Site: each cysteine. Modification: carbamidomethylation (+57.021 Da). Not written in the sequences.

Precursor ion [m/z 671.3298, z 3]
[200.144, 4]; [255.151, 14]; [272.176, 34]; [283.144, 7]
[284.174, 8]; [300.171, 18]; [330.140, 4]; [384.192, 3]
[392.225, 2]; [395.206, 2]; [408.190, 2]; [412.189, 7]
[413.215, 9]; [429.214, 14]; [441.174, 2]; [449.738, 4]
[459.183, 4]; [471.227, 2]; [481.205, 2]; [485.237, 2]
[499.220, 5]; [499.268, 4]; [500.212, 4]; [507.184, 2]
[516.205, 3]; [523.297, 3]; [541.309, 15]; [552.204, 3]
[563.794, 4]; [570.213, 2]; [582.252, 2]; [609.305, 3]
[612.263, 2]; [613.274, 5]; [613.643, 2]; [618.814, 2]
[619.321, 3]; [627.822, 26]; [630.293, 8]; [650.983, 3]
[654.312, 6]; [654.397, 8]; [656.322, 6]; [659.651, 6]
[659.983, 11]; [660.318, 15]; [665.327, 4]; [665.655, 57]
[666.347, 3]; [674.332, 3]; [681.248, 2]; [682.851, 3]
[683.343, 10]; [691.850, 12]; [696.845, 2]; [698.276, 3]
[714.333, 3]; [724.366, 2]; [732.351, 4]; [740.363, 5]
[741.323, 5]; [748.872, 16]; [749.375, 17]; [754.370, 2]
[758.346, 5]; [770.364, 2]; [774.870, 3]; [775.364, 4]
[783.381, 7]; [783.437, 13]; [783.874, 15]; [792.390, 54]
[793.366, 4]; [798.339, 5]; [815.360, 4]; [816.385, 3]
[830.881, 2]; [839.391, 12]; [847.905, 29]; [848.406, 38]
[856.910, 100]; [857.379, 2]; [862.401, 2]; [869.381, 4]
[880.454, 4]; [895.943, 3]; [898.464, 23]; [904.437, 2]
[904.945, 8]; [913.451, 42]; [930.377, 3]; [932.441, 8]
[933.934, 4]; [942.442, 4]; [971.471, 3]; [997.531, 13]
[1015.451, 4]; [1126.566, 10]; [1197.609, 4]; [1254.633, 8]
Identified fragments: -
Rank 1: none found
Observed mass: 2010.968 Da

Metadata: Sampled organism(s): Adineta vaga. Recorded for this sample: material: whole animal soluble protein extract. The protease here was trypsin. Instrument = timsTOF Pro.